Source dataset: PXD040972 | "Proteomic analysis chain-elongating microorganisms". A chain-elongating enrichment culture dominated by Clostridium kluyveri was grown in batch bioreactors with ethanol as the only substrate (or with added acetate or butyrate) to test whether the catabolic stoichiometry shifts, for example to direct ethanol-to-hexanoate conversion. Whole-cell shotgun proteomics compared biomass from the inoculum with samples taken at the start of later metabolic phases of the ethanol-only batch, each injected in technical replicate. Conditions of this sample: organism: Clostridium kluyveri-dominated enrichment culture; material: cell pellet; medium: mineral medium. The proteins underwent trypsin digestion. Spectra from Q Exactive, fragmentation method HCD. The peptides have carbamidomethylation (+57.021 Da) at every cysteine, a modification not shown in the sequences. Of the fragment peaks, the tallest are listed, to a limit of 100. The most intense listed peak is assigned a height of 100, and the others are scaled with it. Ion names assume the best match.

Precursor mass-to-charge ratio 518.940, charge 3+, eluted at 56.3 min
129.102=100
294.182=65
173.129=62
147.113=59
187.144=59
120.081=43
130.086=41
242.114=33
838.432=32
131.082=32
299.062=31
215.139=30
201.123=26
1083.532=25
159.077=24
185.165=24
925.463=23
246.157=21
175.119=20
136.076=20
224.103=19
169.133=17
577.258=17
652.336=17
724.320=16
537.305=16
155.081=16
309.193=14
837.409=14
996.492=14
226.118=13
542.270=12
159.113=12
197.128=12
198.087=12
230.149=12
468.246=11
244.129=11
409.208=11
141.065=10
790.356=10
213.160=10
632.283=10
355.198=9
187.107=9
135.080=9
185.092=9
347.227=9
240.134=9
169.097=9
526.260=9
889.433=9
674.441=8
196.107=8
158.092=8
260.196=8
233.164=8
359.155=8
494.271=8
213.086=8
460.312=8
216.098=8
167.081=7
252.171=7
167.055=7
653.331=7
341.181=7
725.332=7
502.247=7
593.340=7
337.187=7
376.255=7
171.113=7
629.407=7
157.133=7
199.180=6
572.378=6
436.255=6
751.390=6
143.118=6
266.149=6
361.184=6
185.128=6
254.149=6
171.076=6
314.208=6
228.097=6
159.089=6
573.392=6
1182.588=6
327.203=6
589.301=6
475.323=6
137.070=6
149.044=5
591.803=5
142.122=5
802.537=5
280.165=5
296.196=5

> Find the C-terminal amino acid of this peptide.
Lysine (K)

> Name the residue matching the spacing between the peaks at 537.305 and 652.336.
Gap: 115.031 | Match: aspartate (D) | Residue mass: 115.027

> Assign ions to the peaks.
y1 +K	147.113
y2 +F	294.182
y3 +D	409.208
y4 +K	537.305
y5 +D	652.336
y7 +SV	838.432
y8 +S	925.463
y9 +A	996.492
y10 +S	1083.532
y10^2	542.270
y11^2 +V	591.803
b2 +GT	159.077
y1-H2O	129.102
y1-NH3	130.086
b2-H2O	141.065
b3-H2O	242.114
b4-H2O	355.198
a2	131.082
internal-TLV-H2O	296.196
internal-TLV	314.208
internal-DKD	359.155
imm. F	120.081

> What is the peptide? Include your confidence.
GTTLVSASSVDKDFK
Confidence: 0.99

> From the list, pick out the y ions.
y1, y2, y3, y4, y5, y7, y8, y9, y10 and y11.

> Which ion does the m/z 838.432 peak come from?
The peak at m/z 838.432 is assigned to y7, which represents the last 7 residues (SVDKDFK), charge 1+.